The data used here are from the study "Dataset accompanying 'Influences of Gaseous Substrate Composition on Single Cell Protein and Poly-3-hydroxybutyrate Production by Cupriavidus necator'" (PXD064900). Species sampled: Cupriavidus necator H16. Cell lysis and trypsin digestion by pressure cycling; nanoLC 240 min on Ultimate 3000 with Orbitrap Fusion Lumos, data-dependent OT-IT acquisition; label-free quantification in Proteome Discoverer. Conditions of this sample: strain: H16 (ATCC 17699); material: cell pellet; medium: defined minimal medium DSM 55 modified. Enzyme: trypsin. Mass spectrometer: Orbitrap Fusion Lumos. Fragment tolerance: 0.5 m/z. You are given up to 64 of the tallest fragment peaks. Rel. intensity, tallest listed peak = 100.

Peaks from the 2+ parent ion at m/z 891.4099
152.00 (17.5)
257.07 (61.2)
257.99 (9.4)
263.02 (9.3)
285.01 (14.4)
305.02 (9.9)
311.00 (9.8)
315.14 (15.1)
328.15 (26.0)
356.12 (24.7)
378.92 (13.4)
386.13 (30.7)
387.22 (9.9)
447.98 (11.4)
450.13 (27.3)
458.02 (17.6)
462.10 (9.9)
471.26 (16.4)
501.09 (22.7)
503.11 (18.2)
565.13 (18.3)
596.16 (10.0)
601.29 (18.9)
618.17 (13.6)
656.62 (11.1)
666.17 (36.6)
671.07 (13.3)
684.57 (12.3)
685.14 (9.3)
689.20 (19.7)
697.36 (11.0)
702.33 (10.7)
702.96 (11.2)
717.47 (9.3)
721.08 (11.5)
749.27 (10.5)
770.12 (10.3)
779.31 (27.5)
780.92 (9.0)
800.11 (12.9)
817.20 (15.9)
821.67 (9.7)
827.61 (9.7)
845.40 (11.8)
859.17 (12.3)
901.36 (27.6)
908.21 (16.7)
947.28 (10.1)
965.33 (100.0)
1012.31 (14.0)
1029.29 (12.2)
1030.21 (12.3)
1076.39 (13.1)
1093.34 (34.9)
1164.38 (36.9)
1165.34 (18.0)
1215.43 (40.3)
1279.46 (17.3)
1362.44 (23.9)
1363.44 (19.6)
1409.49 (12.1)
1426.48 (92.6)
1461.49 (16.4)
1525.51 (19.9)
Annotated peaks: 257.07 is b3; 305.02 is y2-NH3; 328.15 is a4; 356.12 is b4; 378.92 is y3; 450.13 is y4; 503.11 is b5; 565.13 is y5; 601.29 is b6-NH3; 618.17 is b6; 666.17 is y6; 689.20 is b7; 779.31 is y7; 817.20 is b8; 908.21 is y8; 947.28 is y9-H2O; 965.33 is y9; 1076.39 is y10-NH3; 1093.34 is y10; 1164.38 is y11; 1165.34 is y11+i; 1279.46 is y12; 1409.49 is y13-NH3; 1426.48 is y13; 1525.51 is y14
Sequence: AGQVFDAQGELTDAGM(ox)R, probability 99%
Mods: oxidation on M16
Elemental formula: C73H116N22O28S
Matched intensity: 56%
Bonds covered: 12 of 16
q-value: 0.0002
Source protein: NAD(P)H-dependent oxidoreductase (H16_A1676, Q0KB16)
Position in protein: 151-167
Taxon: Cupriavidus necator
Observed mass: 1780.805 Da